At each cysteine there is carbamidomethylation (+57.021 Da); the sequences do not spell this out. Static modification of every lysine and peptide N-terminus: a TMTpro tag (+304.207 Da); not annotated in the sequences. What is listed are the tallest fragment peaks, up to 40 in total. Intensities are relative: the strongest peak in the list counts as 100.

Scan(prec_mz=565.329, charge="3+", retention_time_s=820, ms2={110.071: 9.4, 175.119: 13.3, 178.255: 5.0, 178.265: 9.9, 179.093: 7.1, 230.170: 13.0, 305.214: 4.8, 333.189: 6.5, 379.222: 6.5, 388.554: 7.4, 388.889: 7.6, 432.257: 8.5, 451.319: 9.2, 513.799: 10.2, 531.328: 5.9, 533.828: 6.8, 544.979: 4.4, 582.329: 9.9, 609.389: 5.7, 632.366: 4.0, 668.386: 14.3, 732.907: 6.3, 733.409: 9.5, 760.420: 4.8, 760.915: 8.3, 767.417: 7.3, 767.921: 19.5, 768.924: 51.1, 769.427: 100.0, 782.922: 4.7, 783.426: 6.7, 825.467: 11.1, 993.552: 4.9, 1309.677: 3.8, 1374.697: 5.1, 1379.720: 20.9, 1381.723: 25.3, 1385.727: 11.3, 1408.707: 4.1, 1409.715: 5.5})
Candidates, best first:
1. CKEHVVGTR [0.99]
Mods: only the fixed ones
Molecular formula: C60[13C]14H126N18[15N]4O20S
Calculated monoisotopic mass: 1692.9591 Da
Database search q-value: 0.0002
From protein: Laminin subunit beta-2 (Lamb2, Q61292)
Residues: 443-451
Organism: Mus musculus
Stretches of unproven order: C1-E3, G7-T8
Fragment matches: 110.071: H immonium; 175.119: y1; 305.214: cleaved tag; 333.189: y3; 432.257: y4; 513.799: b3^2; 531.328: y5; 582.329: b4^2; 668.386: y6

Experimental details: Species of origin: Mus musculus. Sample conditions: material: heart. Digestion of the proteins employed trypsin. Mass spectrometer: Orbitrap Fusion Lumos. Fragmentation method: HCD.